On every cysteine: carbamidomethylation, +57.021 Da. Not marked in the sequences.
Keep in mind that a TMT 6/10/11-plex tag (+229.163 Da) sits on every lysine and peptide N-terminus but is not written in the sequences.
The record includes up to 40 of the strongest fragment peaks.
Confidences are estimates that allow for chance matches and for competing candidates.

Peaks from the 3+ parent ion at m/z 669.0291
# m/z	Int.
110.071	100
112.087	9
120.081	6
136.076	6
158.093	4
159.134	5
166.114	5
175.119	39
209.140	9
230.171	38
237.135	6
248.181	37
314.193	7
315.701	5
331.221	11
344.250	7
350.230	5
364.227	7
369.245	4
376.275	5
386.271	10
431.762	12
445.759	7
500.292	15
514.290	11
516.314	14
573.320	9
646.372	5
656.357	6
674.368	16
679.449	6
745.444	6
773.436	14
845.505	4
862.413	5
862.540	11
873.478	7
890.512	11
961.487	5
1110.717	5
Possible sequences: {"RFPPYHVGQTFDRR": 0.99}
PTMs: only the fixed ones; Elemental formula: C89[13C]4H138N27[15N]O22; Protein match: Y-box-binding protein 3 (Ybx3, Q9JKB3); Species: Mus musculus; Stretches of unproven order: F2-P3, V7-Q9, T10-D12
Ion assignments: 110.071 immonium H; 112.087 immonium R-NH3; 120.081 immonium F; 136.076 immonium Y; 158.093 y1-NH3; 166.114 y2++; 175.119 y1; 209.140 internal HV-CO; 230.171 whole tag; 237.135 internal HV; 314.193 y2-NH3; 315.701 b3++; 331.221 y2; 364.227 b4++; 386.271 b1; 445.759 b5++; 514.290 b6++; 516.314 b2-NH3; 656.357 b9++; 862.413 y7-NH3; 873.478 b5-NH3; 890.512 b5; 961.487 y8-NH3

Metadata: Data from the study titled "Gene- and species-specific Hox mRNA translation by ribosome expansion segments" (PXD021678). Taxonomy: Mus musculus. 4xS1m aptamer RNA affinity pulldown from cryomilled lysates, RNase A elution, reduction/alkylation, trypsin digestion, C18 desalting, TMT 6plex labelling; nano-UPLC C18 180 min gradient, Orbitrap Elite data-dependent top-15 HCD. The sample: strain: C3H/10T1/2; material: cell lysate; extract: 4xS1m aptamer RNA pulldown, RNase A eluate. Proteins were digested with trypsin. MS/MS on LTQ Orbitrap Elite, fragmentation by HCD.